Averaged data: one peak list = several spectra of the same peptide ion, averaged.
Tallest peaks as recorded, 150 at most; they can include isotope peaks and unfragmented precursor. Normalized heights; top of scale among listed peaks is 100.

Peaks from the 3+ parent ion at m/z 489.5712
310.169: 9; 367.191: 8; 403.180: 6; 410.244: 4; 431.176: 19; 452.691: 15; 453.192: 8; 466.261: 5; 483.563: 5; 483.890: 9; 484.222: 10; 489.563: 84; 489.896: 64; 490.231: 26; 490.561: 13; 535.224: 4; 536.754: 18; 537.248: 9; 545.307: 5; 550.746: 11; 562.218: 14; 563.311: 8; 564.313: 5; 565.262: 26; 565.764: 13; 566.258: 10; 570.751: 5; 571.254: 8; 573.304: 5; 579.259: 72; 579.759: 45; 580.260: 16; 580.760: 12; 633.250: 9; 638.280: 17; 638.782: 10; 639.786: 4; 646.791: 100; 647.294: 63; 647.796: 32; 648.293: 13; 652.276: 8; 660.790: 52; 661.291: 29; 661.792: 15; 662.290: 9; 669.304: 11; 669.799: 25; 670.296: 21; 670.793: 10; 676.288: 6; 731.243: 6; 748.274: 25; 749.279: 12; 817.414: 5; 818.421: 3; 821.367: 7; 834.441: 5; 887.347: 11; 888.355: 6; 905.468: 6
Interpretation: RC(+57.02)NMADRPVGYK
Match confidence: high, 99%
Other contenders: nothing close
Formula: C60H99N21O18S2
Share of listed intensity explained: 81%
Residues whose order the peaks leave open: R1-N3
Fragment matches:
310.169,y2
367.191,y3
403.180,a3
410.244,internal-RPVG
431.176,b3
452.691,b7(2+)
453.192,b7(2+) isotope
466.261,y4
483.563,p-H2O(3+)
483.890,p-NH3(3+)
484.222,p-NH3(3+) isotope
489.563,p(3+)
489.896,p(3+) isotope
490.231,p(3+) 2nd isotope
490.561,p(3+) 3rd isotope
550.746,b9(2+)
562.218,b4
563.311,y5
564.313,y5 isotope
570.751,b10-NH3(2+)
579.259,b10(2+)
579.759,b10(2+) isotope
580.260,b10(2+) 2nd isotope
580.760,b10(2+) 3rd isotope
633.250,b5
646.791,y11-H2O(2+)
647.294,y11-H2O(2+) isotope
647.796,y11-H2O(2+) 2nd isotope
648.293,y11-H2O(2+) 3rd isotope
652.276,b11-NH3(2+)
660.790,b11(2+)
661.291,b11(2+) isotope
661.792,b11(2+) 2nd isotope
662.290,b11(2+) 3rd isotope
731.243,b6-NH3
748.274,b6
749.279,b6 isotope
817.414,y7-NH3
818.421,y7-NH3 isotope
834.441,y7
887.347,b7-NH3
888.355,b7-NH3 isotope
905.468,y8

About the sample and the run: The biological material was derived from Zea mays. Spectra were acquired by CID fragmentation.